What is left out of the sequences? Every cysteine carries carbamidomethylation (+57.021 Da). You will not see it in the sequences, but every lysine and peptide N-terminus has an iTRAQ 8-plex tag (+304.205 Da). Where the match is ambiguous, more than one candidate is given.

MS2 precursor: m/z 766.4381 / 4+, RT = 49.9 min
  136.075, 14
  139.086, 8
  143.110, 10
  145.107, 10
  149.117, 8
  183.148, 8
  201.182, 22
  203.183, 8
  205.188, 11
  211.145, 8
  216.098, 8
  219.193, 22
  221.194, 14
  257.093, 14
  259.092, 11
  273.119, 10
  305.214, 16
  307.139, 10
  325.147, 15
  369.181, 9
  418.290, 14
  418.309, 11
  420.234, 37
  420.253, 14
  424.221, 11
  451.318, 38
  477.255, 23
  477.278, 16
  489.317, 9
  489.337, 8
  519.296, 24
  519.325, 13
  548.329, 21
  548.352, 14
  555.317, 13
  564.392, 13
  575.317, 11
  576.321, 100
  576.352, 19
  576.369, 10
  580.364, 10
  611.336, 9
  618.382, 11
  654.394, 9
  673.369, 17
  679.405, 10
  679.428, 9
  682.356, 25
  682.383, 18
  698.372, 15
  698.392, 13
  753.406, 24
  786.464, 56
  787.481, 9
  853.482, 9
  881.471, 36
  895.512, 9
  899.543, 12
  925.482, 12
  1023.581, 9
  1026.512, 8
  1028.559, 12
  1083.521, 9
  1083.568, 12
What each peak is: b1 at 420.234; y1 at 451.318; b2 at 477.255; a3 at 548.329; b3 at 576.321; y2 at 611.336; b4 at 673.369; y3 at 698.372; b5 at 786.464; y14-NH3^2 at 881.471; b6 at 899.543
Candidate peptides:
1. DGVPLLSQGLSPGSTVLLVVQSCK (90%)
Modifications: only the fixed ones
Formula: C121[13C]14H232N34[15N]2O41S
Theoretical neutral mass: 3061.7307 Da
Explained intensity: 36%
Cleavages seen: 9 of 23
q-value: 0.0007
From protein: Ubiquitin-like protein ISG15 (ISG15, B3IX46)
Species: Felis catus
Measured neutral mass: 3061.723 Da

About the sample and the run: The sample was sourced from Felis catus. The sample: time: 7 days post-infection. Protease used: trypsin. Data were collected on TripleTOF 5600.